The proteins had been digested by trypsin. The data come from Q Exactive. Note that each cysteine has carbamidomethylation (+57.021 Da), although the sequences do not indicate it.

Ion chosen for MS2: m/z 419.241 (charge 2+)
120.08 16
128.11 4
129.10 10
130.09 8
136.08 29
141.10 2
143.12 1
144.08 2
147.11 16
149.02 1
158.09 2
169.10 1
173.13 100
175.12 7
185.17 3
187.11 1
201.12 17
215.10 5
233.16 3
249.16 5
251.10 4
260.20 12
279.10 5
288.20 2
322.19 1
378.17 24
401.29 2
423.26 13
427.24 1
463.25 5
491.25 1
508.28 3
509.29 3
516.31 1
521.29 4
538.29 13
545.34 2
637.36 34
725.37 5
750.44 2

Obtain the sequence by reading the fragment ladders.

The uncharged mass of the precursor at m/z 419.241 (2+) is 836.467 Da.

The y series is read from the C-terminus and starts from water plus a proton (19.018):
y1 147.11: +128.09 = K
y2 260.20: +113.09 = L/I
y3 423.26: +163.06 = Y
y4 538.29: +115.03 = D
y5 637.36: +99.07 = V
y6 750.44: +113.08 = L/I
Intact peptide (MH+) less the final y ion: 87.03 = S

For the matched peptide, SLVDYIK, the calculated mass is 836.464 Da. Caveat: nothing in these steps tells L from I.

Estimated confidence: almost certain, 99%
Assigned peaks: 129.10 -> y1-H2O | 130.09 -> y1-NH3 | 136.08 -> Imm-Y | 147.11 -> y1 | 173.13 -> a2 | 187.11 -> int VD-CO | 201.12 -> b2 | 215.10 -> int VD | 251.10 -> int DY-CO | 260.20 -> y2 | 279.10 -> int DY | 378.17 -> int VDY | 423.26 -> y3 | 491.25 -> int LVDY | 538.29 -> y4 | 637.36 -> y5 | 750.44 -> y6